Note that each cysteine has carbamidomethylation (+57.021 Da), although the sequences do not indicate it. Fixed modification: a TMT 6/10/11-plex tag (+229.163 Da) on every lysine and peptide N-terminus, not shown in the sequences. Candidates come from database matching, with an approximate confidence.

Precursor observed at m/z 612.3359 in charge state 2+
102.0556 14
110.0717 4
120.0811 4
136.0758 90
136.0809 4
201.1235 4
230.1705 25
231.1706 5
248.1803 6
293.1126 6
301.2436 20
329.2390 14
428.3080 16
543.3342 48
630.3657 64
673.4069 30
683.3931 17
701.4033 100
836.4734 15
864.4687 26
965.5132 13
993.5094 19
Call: VVDSAYEVI (prob. 99%)
Mods: only the fixed ones
Elemental formula: C53[13C]4H91N10[15N]O18
Precursor mass error: -6.2 ppm
Matched intensity: 96%
Cleavages seen: 7 of 8
Precursor neutral mass: 1222.657 Da
Residues the ladder does not order: V8-I9
Matched peaks: 231.1706 y2, 329.2390 b1, 428.3080 b2, 543.3342 b3, 630.3657 b4, 701.4033 b5, 864.4687 b6, 993.5094 b7, 683.3931 b5-H2O, 301.2436 a1, 673.4069 a5, 836.4734 a6, 965.5132 a7, 293.1126 internal YE, 102.0556 immonium E, 136.0758 immonium Y, 230.1705 cleaved tag

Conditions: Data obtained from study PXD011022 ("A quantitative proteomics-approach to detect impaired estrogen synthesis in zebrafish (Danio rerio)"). The sample was obtained from Danio rerio. Zebrafish were exposed for 21 days to the aromatase inhibitor fadrozole at 0, 0.1, 1 and 10 µg/L in a fish short-term reproduction assay to link aromatase inhibition with reproductive effects. Liver and gonad proteomes of each sex were quantified by TMT-6plex, with the dose groups and replicates pooled into one multiplexed run per tissue. The sample: material: liver; time: 21 days exposure. Protease for the digest: trypsin. Instrument of acquisition: Q Exactive.